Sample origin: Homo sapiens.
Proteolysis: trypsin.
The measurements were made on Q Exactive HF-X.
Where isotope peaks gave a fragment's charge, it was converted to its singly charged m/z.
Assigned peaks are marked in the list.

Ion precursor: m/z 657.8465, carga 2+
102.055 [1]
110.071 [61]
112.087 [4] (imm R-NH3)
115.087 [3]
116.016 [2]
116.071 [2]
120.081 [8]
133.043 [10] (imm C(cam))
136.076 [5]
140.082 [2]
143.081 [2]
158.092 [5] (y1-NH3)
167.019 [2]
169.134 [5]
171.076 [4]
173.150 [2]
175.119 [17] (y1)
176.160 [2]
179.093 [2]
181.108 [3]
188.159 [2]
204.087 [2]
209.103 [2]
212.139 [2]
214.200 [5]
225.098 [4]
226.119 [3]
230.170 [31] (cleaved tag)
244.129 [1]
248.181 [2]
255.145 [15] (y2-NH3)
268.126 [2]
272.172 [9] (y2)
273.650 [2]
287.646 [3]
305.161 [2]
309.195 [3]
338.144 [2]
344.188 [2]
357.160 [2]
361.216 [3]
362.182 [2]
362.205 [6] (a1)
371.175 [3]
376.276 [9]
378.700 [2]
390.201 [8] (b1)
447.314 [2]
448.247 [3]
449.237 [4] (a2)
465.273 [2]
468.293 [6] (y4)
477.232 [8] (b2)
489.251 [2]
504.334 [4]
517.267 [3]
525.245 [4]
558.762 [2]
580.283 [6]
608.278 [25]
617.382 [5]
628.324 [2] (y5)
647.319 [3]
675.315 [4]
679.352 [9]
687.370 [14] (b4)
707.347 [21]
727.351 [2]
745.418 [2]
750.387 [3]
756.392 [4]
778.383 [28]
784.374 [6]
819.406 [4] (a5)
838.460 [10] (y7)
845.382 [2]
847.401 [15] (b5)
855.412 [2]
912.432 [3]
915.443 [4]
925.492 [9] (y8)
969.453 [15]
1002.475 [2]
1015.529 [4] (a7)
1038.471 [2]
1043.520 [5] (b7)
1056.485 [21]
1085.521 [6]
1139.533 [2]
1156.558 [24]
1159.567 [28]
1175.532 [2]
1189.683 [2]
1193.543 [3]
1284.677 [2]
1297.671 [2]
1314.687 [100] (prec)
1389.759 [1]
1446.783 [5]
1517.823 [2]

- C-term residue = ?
  R (arginine).

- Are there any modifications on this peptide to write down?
  Yes. To report: a TMT 6/10/11-plex tag on the N-terminus, carbamidomethylation on C1 and carbamidomethylation on C5.

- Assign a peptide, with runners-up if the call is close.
  [TMT6plex]-C[Carbamidomethyl]SPLC[Carbamidomethyl]PVPR (very strong)

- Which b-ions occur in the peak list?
  b1, b2, b4, b5 and b7.

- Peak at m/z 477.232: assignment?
  m/z 477.232 is b2: the first 2 residues (CS), charge 1+.